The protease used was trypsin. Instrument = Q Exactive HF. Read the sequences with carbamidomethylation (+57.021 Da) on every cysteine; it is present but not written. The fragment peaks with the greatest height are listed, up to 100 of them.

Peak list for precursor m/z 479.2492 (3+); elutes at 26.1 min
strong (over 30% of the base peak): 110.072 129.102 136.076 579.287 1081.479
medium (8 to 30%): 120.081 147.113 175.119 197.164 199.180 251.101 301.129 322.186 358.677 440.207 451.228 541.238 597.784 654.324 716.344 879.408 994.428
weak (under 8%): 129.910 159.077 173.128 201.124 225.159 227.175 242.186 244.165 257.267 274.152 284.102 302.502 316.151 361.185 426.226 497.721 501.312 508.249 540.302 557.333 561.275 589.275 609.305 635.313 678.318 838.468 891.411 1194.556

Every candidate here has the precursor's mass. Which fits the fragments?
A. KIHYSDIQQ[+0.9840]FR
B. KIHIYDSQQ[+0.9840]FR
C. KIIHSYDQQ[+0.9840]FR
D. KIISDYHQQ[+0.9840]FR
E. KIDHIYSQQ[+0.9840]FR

Answer: D
Matching b and y ions: 8 for A, 8 for B, 10 for C, 17 for D and 8 for E.

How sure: fairly confident, 95%
Annotation:
* 175.119 = y(1)
* 322.186 = y(2)
* 451.228 = y(3)
* 579.287 = y(4)
* 716.344 = y(5)
* 358.677 = y(5)++
* 879.408 = y(6)
* 440.207 = y(6)++
* 994.428 = y(7)
* 497.721 = y(7)++
* 1081.479 = y(8)
* 541.238 = y(8)++
* 1194.556 = y(9)
* 597.784 = y(9)++
* 654.324 = y(10)++
* 242.186 = b(2)
* 557.333 = b(5)
* 561.275 = y(4)-H2O
* 589.275 = y(9)-NH3++
* 225.159 = b(2)-NH3
* 540.302 = b(5)-NH3
* 173.128 = int. IS-CO
* 199.180 = int. II-CO
* 201.124 = int. IS
* 227.175 = int. II
* 301.129 = int. YH
* 316.151 = int. ISD
* 110.072 = imm(H)
* 120.081 = imm(F)
* 136.076 = imm(Y)